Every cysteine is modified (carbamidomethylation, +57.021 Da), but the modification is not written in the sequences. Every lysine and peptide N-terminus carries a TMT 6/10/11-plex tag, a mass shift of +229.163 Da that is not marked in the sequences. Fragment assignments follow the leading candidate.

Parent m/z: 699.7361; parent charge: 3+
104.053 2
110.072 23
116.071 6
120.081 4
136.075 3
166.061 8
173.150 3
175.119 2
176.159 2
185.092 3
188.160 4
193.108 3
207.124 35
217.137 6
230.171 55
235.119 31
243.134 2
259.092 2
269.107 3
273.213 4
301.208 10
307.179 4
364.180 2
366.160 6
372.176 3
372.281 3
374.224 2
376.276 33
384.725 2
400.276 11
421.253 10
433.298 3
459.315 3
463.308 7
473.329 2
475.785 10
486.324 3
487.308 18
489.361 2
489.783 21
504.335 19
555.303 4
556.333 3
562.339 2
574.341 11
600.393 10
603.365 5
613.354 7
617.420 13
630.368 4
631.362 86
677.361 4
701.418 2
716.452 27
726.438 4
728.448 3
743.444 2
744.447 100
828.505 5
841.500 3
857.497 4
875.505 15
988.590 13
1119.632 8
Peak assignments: 744.447 b6; 631.362 b5; 230.171 tag ion; 207.124 internal PH-CO; 376.276 y1; 235.119 internal PH; 716.452 a6; 110.072 immonium H; 489.783 b8++; 504.335 y2; 487.308 b3; 875.505 y5; 617.420 y3; 988.590 y6; 574.341 b4; 400.276 b2; 301.208 b1; 600.393 y3-NH3; 1119.632 y7; 613.354 b5-H2O; 366.160 internal PHM; 603.365 a5; 726.438 b6-H2O; 857.497 y5-H2O; 555.303 b9++; 273.213 a1; 269.107 internal HM; 556.333 b4-H2O; 372.281 a2; 841.500 b7; 459.315 a3; 728.448 y4-H2O; 372.176 internal IEE; 486.324 y2-H2O; 259.092 internal EE; 243.134 internal IE; 104.053 immonium M
Possible sequences: {"AVSSGLPHMIEELQK": "99%"}
Modifications: only the fixed ones
Calculated monoisotopic mass: 2096.1706 Da
Mass error: +7.6 ppm
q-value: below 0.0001
Taxon: Mus musculus

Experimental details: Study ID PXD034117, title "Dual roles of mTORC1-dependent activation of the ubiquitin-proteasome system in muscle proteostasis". Source species: Mus musculus. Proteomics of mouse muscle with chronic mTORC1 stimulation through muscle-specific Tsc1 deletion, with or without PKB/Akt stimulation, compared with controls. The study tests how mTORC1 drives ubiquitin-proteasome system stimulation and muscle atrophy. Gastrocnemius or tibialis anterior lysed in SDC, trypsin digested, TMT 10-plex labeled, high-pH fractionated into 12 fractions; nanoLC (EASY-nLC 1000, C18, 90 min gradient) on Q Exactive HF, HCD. Recorded for this sample: material: skeletal muscle. Digestion of the proteins employed trypsin. Spectra were acquired on Q Exactive HF.